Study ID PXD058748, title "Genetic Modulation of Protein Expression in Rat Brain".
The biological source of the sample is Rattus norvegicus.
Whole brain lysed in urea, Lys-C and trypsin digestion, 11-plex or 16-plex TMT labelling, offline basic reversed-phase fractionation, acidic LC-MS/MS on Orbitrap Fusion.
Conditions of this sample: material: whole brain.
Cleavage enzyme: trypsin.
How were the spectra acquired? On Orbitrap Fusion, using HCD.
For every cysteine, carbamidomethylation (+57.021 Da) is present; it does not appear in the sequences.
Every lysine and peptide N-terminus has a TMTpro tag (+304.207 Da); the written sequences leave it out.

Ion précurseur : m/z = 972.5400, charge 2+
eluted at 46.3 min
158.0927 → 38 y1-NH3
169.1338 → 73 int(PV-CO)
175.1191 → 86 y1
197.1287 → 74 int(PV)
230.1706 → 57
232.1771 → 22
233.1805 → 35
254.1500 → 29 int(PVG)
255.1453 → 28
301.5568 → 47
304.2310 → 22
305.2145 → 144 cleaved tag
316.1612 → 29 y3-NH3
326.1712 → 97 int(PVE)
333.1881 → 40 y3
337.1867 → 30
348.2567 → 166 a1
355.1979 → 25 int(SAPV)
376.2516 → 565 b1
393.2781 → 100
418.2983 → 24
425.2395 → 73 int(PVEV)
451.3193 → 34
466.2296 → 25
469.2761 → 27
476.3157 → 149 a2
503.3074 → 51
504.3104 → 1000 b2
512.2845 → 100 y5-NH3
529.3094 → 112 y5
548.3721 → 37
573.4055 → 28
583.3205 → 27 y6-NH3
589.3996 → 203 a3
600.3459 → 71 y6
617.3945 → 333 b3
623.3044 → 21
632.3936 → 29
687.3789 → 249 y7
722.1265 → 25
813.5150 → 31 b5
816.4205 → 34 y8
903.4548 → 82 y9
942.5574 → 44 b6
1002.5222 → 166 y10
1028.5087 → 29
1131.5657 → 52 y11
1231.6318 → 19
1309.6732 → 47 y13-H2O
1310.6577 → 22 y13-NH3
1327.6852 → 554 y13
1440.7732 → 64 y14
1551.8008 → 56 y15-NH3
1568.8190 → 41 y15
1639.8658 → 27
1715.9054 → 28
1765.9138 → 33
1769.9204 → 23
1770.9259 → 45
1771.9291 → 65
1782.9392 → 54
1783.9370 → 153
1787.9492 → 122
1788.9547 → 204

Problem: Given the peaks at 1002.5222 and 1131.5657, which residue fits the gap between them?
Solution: The peaks are 129.0435 apart, matching glutamate (E) with residue mass 129.0426.

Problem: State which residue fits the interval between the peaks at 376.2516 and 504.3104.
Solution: The gap is 128.0588, which matches glutamine (Q), residue mass 128.0586.

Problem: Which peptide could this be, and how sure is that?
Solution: AQIPVEVSESAPVGTR (0.99)

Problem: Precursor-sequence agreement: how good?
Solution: With a calculated m/z of 972.5397, the error comes to +0.3 ppm.